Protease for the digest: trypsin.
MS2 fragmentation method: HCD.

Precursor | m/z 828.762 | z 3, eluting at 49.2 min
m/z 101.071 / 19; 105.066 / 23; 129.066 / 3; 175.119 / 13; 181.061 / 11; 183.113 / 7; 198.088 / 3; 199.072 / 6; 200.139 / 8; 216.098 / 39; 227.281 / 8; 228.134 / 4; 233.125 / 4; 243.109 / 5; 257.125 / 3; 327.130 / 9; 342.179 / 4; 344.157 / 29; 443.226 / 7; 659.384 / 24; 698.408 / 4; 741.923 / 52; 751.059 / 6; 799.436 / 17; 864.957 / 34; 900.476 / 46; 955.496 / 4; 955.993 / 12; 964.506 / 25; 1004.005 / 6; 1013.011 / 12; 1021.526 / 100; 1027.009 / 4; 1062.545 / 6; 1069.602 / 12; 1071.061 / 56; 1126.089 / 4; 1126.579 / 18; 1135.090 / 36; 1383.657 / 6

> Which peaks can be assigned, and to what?
y19^2+ at 1021.526; y20^2+ at 1071.061; y14^2+ at 741.923; y17^2+ at 900.476; b2 at 216.098; y21^2+ at 1135.090; y16^2+ at 864.957; b3 at 344.157; y18^2+ at 964.506; y6 at 659.384; immonium Q at 101.071; y21-17^2+ at 1126.579; y15^2+ at 799.436; y1 at 175.119; y10 at 1069.602; y18-17^2+ at 955.993; y19-17^2+ at 1013.011; b3-17 at 327.130; QV-28 internal at 200.139; b4 at 443.226; y20-17^2+ at 1062.545; b2-17 at 199.072; NQ internal at 243.109; y21-18^2+ at 1126.089; y13^2+ at 698.408; QV internal at 228.134; QVN internal at 342.179; y18-18^2+ at 955.496; QQ internal at 257.125; b2-18 at 198.088

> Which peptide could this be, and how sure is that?
#1 SQQVNQAMDSGLRPVVDSVNAIR [99%]

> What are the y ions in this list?
y1, y6, y10, y13, y14, y15, y16, y17, y18, y19, y20 and y21.

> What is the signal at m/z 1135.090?
That's y21^2+ at m/z 1135.090, in other words the last 21 residues (QVNQAMDSGLRPVVDSVNAIR), charge 2+.